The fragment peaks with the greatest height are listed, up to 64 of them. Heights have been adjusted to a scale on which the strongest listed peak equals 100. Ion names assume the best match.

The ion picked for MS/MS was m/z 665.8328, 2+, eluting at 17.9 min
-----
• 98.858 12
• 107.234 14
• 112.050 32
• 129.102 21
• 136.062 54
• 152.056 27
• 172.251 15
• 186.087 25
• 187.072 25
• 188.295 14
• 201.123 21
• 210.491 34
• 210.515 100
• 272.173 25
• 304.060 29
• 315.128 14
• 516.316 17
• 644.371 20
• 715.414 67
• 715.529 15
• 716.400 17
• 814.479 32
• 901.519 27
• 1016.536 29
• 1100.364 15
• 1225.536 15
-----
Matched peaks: y5 516.316 | y6 +Q 644.371 | y7 +A 715.414 | y8 +V 814.479 | y9 +S 901.519 | y10 +D 1016.536 | b3 +GAG 186.087 | b4 +E 315.128 | y1-H2O 129.102
Assignment: GAGEDSVAQAAVQK (prob. 0.99)
Molecular formula: C54H91N17O22
Calculated monoisotopic mass: 1329.6525 Da
Bond coverage: 7 of 13
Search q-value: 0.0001
Protein match: Tetratricopeptide repeat-containing protein (TGRH88_061220, A0A7J6JUM9)
Taxon: Toxoplasma gondii
Neutral mass: 1329.651 Da

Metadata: organism=Toxoplasma gondii. The proteins underwent trypsin digestion. Mass spectrometer used: Q Exactive HF.